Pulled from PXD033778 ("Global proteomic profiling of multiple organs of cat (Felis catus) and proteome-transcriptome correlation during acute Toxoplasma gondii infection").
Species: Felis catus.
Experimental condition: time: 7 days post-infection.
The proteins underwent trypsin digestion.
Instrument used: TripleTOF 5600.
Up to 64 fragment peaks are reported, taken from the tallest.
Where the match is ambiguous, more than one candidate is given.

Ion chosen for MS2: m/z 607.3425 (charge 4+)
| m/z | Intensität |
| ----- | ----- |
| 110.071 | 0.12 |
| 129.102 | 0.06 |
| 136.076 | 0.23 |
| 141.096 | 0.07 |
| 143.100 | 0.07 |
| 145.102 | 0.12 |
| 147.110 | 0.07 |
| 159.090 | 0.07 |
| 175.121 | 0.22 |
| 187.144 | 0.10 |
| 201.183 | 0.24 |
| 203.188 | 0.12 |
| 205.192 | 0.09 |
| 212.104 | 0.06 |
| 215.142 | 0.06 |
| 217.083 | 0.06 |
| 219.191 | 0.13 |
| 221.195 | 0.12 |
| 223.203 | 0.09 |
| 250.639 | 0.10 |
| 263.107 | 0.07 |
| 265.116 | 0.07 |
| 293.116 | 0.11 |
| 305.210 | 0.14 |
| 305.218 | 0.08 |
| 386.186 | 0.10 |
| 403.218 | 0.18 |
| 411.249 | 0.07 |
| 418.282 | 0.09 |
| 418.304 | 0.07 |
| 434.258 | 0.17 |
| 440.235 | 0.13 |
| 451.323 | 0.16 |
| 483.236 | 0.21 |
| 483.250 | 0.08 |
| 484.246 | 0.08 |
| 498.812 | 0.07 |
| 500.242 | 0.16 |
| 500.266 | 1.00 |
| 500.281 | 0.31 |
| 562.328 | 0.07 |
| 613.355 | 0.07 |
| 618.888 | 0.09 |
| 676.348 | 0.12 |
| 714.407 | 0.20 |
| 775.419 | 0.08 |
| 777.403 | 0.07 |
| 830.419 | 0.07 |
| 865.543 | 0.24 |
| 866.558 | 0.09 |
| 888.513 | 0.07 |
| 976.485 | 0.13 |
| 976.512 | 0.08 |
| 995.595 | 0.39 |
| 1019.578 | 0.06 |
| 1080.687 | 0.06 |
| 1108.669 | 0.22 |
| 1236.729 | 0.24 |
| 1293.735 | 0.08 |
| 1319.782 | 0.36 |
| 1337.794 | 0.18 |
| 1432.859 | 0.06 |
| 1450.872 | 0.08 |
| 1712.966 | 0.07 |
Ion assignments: 175.121 -> y1; 403.218 -> y3; 500.266 -> y4; 250.639 -> y4²⁺; 613.355 -> y5; 714.407 -> y6; 976.485 -> y8; 434.258 -> b1; 866.558 -> b2; 995.595 -> b3; 1108.669 -> b4; 1236.729 -> b5; 1337.794 -> b6; 1450.872 -> b7; 1712.966 -> b9; 386.186 -> y3-NH3; 483.236 -> y4-NH3; 1319.782 -> b6-H2O; 1432.859 -> b7-H2O; 1080.687 -> a4; 217.083 -> internal-DT
Putative peptide: [+304.2054]-EK[+304.2054]ELQTIFDTLPPMR
Estimated probability: 99%
Mods: an iTRAQ 8-plex tag on the N-terminus and an iTRAQ 8-plex tag on K2
Elemental formula: C95[13C]14H180N26[15N]2O31S
Mass error: -3.8 ppm
Share of listed intensity explained: 48%
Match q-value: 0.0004
Source protein: Dystrophin (DMD, A0ABI7Z5W7)
Taxon: Felis catus
Precursor neutral mass: 2425.341 Da
Order not fixed by the main ion series: F8-D9, P13-M14